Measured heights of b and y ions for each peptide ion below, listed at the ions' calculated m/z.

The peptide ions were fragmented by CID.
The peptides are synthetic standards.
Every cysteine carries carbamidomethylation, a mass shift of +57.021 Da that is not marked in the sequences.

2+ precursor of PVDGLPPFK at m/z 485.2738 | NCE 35
147.113(1%) "y(1)"
197.128(19%) "b(2)"
294.181(2%) "y(2)"
301.189(1%) "y(5)^2+"
312.155(19%) "b(3)"
369.177(4%) "b(4)"
387.213(1%) "y(7)^2+"
391.234(8%) "y(3)"
488.287(1%) "y(4)"
579.314(2%) "b(6)"
601.371(3%) "y(5)"
658.392(16%) "y(6)"
676.366(1%) "b(7)"
773.419(100%) "y(7)"
823.435(5%) "b(8)"
872.488(11%) "y(8)"

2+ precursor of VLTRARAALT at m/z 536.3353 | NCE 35
213.160(7%) "b(2)"
233.150(4%) "y(2)"
266.166(1%) "y(5)^2+"
271.176(1%) "b(5)^2+"
304.187(1%) "y(3)"
314.207(5%) "b(3)"
349.227(14%) "b(6)^2+"
375.224(1%) "y(4)"
379.735(4%) "y(7)^2+"
384.746(7%) "b(7)^2+"
420.264(24%) "b(8)^2+"
430.259(6%) "y(8)^2+"
470.309(11%) "b(4)"
476.806(100%) "b(9)^2+"
531.325(2%) "y(5)"
541.346(2%) "b(5)"
602.362(15%) "y(6)"
697.447(3%) "b(6)"
758.463(3%) "y(7)"
768.484(1%) "b(7)"
839.521(3%) "b(8)"
859.511(2%) "y(8)"
952.605(4%) "b(9)"
972.595(1%) "y(9)"

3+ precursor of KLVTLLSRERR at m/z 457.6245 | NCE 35
166.114(2%) "y(2)^2+"
171.131(1%) "b(3)^2+"
175.119(16%) "y(1)"
221.655(1%) "b(4)^2+"
242.186(4%) "b(2)"
278.197(1%) "b(5)^2+"
331.220(3%) "y(2)"
334.739(1%) "b(6)^2+"
341.255(2%) "b(3)"
352.202(2%) "y(5)^2+"
378.255(1%) "b(7)^2+"
408.744(7%) "y(6)^2+"
442.302(7%) "b(4)"
456.305(1%) "b(8)^2+"
460.263(1%) "y(3)"
465.286(5%) "y(7)^2+"
515.809(24%) "y(8)^2+"
520.827(3%) "b(9)^2+"
555.386(3%) "b(5)"
565.344(96%) "y(9)^2+"
598.877(14%) "b(10)^2+"
616.364(1%) "y(4)"
621.886(100%) "y(10)^2+"
668.471(1%) "b(6)"
703.396(1%) "y(5)"
755.503(1%) "b(7)"
816.480(1%) "y(6)"
911.604(1%) "b(8)"
929.564(1%) "y(7)"
1030.612(1%) "y(8)"
1040.646(1%) "b(9)"

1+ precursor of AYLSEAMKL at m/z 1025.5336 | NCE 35
348.192(6%) "b(3)"
391.237(13%) "y(3)"
435.224(4%) "b(4)"
462.274(18%) "y(4)"
564.266(16%) "b(5)"
591.317(8%) "y(5)"
635.304(100%) "b(6)"
678.349(23%) "y(6)"
766.344(55%) "b(7)"
791.433(14%) "y(7)"
894.439(24%) "b(8)"
954.496(1%) "y(8)"

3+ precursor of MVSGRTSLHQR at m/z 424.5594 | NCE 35
152.092(1%) "y(2)^2+"
175.119(1%) "y(1)"
220.622(1%) "y(3)^2+"
231.116(4%) "b(2)"
266.139(1%) "b(5)^2+"
277.164(1%) "y(4)^2+"
303.178(1%) "y(2)"
316.663(1%) "b(6)^2+"
318.148(1%) "b(3)"
320.680(1%) "y(5)^2+"
360.179(1%) "b(7)^2+"
371.204(1%) "y(6)^2+"
375.170(1%) "b(4)"
416.721(1%) "b(8)^2+"
440.236(1%) "y(3)"
449.254(1%) "y(7)^2+"
477.765(3%) "y(8)^2+"
485.250(1%) "b(9)^2+"
521.281(100%) "y(9)^2+"
531.271(1%) "b(5)"
549.280(1%) "b(10)^2+"
553.320(1%) "y(4)"
570.815(17%) "y(10)^2+"
632.318(1%) "b(6)"
640.353(1%) "y(5)"
719.350(1%) "b(7)"
741.400(1%) "y(6)"
832.435(1%) "b(8)"
897.501(1%) "y(7)"
969.493(1%) "b(9)"